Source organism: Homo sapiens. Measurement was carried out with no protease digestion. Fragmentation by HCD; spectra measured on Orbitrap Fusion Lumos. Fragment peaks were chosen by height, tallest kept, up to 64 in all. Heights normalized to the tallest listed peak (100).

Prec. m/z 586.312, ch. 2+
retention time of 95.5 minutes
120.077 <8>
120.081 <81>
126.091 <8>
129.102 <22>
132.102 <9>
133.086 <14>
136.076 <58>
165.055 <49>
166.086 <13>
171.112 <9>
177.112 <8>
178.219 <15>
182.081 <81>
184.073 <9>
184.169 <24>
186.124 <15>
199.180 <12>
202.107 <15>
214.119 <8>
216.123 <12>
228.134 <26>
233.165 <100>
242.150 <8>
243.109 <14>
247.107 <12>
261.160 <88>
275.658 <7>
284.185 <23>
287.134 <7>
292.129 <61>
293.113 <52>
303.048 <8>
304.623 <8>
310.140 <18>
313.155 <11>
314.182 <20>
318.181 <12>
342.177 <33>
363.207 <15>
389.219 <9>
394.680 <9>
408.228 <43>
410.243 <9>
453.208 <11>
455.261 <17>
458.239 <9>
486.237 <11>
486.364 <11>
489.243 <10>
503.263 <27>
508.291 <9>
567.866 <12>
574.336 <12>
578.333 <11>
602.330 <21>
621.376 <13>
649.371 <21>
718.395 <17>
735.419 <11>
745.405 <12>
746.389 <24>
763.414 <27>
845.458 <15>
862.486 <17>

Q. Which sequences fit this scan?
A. FLFLGANVQY - 99%

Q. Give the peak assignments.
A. immonium F at 120.081, immonium Y at 136.076, int(LG) at 171.112, y1 at 182.081, int(NV-CO) at 186.124, int(NV) at 214.119, int(VQ) at 228.134, a2 at 233.165, int(LGA) at 242.150, int(GAN) at 243.109, b2 at 261.160, y2-H2O at 292.129, y2-NH3 at 293.113, y2 at 310.140, int(FLG) at 318.181, int(NVQ) at 342.177, int(FLGA) at 389.219, b3 at 408.228, b5 at 578.333, a6 at 621.376, b6 at 649.371, a7 at 735.419, b7-H2O at 745.405, b7-NH3 at 746.389, b7 at 763.414, b8-NH3 at 845.458, b8 at 862.486

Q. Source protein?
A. Lipopolysaccharide-binding protein (LBP, P18428), residues 469 to 478.

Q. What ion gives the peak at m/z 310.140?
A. The ion y2 accounts for m/z 310.140: the last 2 residues (QY), charge 1+.

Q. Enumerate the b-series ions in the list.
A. b2, b3, b5, b6, b7 and b8.

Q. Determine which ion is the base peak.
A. The ion a2 accounts for m/z 233.165: the first 2 residues (FL), charge 1+, minus CO.